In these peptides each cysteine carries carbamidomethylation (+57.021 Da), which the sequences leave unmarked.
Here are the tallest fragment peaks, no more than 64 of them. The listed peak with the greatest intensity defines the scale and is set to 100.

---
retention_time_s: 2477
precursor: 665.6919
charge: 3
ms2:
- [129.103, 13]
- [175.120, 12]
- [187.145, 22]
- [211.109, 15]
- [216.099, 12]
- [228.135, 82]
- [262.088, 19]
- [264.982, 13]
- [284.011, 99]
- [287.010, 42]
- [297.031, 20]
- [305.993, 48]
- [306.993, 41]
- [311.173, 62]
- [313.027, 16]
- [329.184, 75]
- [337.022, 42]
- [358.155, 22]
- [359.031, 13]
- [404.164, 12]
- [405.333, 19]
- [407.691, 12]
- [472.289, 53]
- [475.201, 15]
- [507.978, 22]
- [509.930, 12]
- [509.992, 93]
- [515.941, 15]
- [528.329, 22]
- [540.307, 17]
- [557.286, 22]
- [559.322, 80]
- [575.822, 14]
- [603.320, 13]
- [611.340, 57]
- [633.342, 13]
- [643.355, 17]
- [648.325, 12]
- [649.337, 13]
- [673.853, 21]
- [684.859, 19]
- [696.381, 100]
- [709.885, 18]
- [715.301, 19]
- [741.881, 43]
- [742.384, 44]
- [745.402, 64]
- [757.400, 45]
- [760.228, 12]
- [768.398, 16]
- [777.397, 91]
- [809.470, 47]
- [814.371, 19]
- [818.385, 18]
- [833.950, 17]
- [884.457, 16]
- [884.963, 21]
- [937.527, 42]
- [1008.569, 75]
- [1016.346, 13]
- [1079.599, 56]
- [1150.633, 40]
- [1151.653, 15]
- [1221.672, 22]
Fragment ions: 175.120 y1 | 472.289 y4 | 559.322 y5 | 696.381 y6 | 809.470 y7 | 937.527 y8 | 1008.569 y9 | 1079.599 y10 | 540.307 y10^2 | 1150.633 y11 | 575.822 y11^2 | 1221.672 y12 | 611.340 y12^2 | 684.859 y13^2 | 741.881 y14^2 | 777.397 y15^2 | 833.950 y16^2 | 884.457 y17^2 | 228.135 b2 | 329.184 b3 | 709.885 y14-CH4SO^2 | 745.402 y15-CH4SO^2 | 768.398 y15-H2O^2 | 211.109 b2-NH3 | 311.173 b3-H2O | 216.099 internal NT | 262.088 internal NM[Oxidation] | 404.164 internal ANM[Oxidation]A | 742.384 y14^2 M+1 | 884.963 y17^2 M+1
Call: LNTIANM[Oxidation]AAAAQIHSPLSR [secure, 99%]
Calculated monoisotopic mass: 1994.0367 Da
Precursor error: +8.6 ppm
Intensity explained: 59%
Protein match: Dachshund homolog 2 (DACH2, Q96NX9)
Position in protein: 343-361
Precursor neutral mass: 1994.054 Da

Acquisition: Organism of origin: Homo sapiens. Method used for fragmentation: HCD.